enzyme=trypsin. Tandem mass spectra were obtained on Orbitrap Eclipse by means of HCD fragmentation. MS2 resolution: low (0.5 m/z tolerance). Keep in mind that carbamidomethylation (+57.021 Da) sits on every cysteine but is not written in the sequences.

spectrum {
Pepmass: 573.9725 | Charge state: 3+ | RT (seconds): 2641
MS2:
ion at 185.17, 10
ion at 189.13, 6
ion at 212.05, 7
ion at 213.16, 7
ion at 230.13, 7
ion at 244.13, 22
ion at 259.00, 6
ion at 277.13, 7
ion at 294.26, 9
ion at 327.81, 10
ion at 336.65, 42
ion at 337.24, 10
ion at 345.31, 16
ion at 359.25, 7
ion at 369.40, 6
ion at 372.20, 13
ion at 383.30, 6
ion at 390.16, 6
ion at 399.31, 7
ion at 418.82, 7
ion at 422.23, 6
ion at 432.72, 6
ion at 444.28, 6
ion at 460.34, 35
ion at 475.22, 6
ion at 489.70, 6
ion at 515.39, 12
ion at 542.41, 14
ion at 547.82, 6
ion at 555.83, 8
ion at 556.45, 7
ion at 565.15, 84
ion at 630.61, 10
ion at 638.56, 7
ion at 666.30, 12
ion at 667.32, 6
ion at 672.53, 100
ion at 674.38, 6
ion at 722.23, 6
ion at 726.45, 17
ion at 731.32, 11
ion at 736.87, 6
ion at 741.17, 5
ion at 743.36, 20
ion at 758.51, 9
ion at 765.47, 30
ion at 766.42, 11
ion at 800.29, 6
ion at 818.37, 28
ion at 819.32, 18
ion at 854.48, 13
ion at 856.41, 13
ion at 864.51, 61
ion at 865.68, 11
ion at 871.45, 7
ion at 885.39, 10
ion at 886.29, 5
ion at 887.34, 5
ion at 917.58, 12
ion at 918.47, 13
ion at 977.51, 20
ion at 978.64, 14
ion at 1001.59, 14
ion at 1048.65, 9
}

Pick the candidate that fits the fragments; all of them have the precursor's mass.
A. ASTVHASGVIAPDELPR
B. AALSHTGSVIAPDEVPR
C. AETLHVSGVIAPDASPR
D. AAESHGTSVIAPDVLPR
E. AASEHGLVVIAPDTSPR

E
Counting the matched b and y ions gives 5 for A, 1 for B, 3 for C, 4 for D and 18 for E.

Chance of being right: 0.99
Interpreted peaks:
460.34	y4
336.65	y6^2
743.36	y7
372.20	y7^2
856.41	y8
230.13	b3
277.13	b6^2
666.30	b7
765.47	b8
383.30	b8^2
864.51	b9
432.72	b9^2
977.51	b10
1048.65	b11
726.45	y7-NH3
212.05	b3-H2O
667.32	b7 M+1
766.42	b8 M+1
865.68	b9 M+1
978.64	b10 M+1